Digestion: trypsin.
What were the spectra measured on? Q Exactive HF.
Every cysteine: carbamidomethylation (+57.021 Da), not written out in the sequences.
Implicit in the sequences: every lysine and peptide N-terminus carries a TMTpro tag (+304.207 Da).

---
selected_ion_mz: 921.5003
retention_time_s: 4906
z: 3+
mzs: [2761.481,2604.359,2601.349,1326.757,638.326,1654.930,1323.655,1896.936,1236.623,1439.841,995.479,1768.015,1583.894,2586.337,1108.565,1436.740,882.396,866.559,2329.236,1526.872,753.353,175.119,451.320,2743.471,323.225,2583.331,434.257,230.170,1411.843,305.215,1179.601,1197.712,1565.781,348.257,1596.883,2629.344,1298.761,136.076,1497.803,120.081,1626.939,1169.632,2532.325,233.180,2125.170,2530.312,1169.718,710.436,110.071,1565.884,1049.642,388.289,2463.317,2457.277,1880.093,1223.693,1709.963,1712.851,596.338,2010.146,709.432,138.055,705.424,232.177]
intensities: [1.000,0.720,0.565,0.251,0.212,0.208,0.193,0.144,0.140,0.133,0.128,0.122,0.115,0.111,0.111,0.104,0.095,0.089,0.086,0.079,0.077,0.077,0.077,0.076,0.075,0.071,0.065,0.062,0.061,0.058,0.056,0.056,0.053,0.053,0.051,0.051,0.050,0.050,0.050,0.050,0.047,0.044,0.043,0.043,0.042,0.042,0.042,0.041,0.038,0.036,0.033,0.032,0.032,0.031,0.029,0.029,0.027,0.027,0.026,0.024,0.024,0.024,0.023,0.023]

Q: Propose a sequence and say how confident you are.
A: EKPSFELSGALLEDTNTFR - near certain, 99%

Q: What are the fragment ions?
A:
- y1, 175.119
- y5, 638.326
- y6, 753.353
- y7, 882.396
- y8, 995.479
- y9, 1108.565
- y10, 1179.601
- y11, 1236.623
- y12, 1323.655
- y13, 1436.740
- y14, 1565.781
- y15, 1712.851
- y17, 1896.936
- y18, 2329.236
- b1, 434.257
- b2, 866.559
- b5, 1197.712
- b6, 1326.757
- b7, 1439.841
- b8, 1526.872
- b9, 1583.894
- b10, 1654.930
- b11, 1768.015
- b13, 2010.146
- b14, 2125.170
- b9-H2O, 1565.884
- a5, 1169.718
- a6, 1298.761
- a7, 1411.843
- a10, 1626.939
- immonium F, 120.081
- intact tag, 305.215

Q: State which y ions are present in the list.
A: y1, y5, y6, y7, y8, y9, y10, y11, y12, y13, y14, y15, y17 and y18.